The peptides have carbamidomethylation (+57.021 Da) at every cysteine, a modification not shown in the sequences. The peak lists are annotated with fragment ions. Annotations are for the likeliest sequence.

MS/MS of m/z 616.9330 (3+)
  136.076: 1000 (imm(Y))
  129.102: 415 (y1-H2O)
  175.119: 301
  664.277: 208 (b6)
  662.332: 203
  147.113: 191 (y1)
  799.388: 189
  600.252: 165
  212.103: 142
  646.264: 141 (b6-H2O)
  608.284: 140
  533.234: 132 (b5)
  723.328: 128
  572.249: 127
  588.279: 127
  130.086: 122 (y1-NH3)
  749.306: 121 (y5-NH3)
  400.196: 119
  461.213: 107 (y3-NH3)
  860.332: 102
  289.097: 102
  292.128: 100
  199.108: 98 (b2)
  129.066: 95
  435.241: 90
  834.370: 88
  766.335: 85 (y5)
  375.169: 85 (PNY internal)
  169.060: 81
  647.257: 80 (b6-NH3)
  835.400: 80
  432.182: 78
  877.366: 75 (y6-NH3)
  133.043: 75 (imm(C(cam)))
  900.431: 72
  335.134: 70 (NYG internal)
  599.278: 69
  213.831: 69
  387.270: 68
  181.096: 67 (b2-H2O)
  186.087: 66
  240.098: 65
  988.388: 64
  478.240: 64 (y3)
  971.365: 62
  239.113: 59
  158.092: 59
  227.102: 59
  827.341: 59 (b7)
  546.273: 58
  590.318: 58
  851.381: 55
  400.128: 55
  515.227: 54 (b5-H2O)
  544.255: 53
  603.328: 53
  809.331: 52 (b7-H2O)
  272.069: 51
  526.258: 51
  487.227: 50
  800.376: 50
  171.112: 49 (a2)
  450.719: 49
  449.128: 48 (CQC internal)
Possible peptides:
1. TPNYGMYQQCQCK[+43.0058]K (0.90)
PTMs: carbamylation on K13 | Precursor mass error: +1.0 ppm | Cleavages seen: 7 of 13 | From protein: Cellulase (DPMN_050895, A0A9D4HNF6) | Taxon: Dreissena polymorpha | Order not fixed by the main ion series: T1-P2, N3-G5, C10-Q11, C12-K13

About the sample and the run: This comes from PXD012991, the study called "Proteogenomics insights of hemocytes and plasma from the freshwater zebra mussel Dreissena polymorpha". Material from Dreissena polymorpha was analysed. The enzyme used for digestion was trypsin. Spectra from Q Exactive.